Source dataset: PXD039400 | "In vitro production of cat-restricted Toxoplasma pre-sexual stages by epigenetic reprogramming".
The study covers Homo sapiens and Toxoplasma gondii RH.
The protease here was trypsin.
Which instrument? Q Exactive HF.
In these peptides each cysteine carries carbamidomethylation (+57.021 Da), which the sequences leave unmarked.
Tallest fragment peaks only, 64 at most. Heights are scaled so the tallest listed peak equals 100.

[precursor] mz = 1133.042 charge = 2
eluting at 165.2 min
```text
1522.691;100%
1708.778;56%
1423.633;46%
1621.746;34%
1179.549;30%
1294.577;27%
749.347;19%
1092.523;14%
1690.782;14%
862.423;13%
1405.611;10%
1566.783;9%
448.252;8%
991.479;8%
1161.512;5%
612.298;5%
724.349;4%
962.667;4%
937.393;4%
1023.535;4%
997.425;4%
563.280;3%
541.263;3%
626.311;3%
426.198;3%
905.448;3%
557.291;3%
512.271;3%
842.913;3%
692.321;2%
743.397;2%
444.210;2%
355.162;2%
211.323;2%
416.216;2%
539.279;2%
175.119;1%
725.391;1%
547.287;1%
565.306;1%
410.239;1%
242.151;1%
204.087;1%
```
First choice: SEVGALSVVEDSTEIGEDSSVR
Chance of being right: 0.99
Monoisotopic mass: 2264.0656 Da | Share of listed intensity explained: 88% | Bonds covered: 15 of 21 | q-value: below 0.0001 | Source protein: Putative eukaryotic initiation factor-2B, epsilon subunit (BN1205_020170, A0A125YIS6) | Species: Toxoplasma gondii
Annotation:
| m/z | ion |
|---|---|
| 175.119 | y1 |
| 448.252 | y4 |
| 563.280 | y5 |
| 692.321 | y6 |
| 749.347 | y7 |
| 862.423 | y8 |
| 991.479 | y9 |
| 1092.523 | y10 |
| 1179.549 | y11 |
| 1294.577 | y12 |
| 1423.633 | y13 |
| 1522.691 | y14 |
| 1621.746 | y15 |
| 1708.778 | y16 |
| 444.210 | b5 |
| 557.291 | b6 |
| 743.397 | b8 |
| 1405.611 | y13-H2O |
| 1690.782 | y16-H2O |
| 355.162 | b4-H2O |
| 426.198 | b5-H2O |
| 539.279 | b6-H2O |
| 626.311 | b7-H2O |
| 725.391 | b8-H2O |
| 416.216 | a5 |
| 242.151 | internal GAL |